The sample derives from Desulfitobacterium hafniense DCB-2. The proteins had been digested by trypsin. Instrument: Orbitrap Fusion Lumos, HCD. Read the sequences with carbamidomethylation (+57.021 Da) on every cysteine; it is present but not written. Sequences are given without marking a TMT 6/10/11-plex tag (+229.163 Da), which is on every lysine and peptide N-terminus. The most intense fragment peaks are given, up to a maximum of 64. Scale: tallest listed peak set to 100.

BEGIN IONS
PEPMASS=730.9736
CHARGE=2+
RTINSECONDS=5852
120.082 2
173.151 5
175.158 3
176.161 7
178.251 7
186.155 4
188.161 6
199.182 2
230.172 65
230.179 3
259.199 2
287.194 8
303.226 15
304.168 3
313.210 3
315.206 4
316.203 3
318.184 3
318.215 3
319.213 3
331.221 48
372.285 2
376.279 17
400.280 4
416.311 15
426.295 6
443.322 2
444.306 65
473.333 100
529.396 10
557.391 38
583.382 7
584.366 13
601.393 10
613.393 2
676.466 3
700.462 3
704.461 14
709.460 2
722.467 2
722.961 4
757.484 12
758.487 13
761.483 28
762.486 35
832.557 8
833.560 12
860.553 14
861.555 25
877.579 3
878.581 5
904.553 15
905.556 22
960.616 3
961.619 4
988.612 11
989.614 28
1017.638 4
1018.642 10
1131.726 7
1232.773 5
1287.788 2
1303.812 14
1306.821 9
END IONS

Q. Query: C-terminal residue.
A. Lysine (K)

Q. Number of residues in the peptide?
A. 9 residues long.

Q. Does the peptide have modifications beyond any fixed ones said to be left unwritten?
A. No reportable modification.

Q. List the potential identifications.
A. TLIFGVQPK
Confidence: 99%

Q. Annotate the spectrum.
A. 120.082 F immonium, 230.172 intact tag, 303.226 a(1), 304.168 internal FGV, 318.184 internal IFG, 331.221 b(1), 376.279 y(1), 416.311 a(2), 426.295 b(2)-H2O, 444.306 b(2), 473.333 y(2), 529.396 a(3), 557.391 b(3), 583.382 y(3)-H2O, 584.366 y(3)-NH3, 601.393 y(3), 676.466 a(4), 700.462 y(4), 704.461 b(4), 757.484 y(5), 761.483 b(5), 832.557 a(6), 860.553 b(6), 904.553 y(6), 960.616 a(7), 988.612 b(7), 1017.638 y(7)

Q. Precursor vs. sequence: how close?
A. We calculate m/z 730.9657, so the error is +10.8 ppm.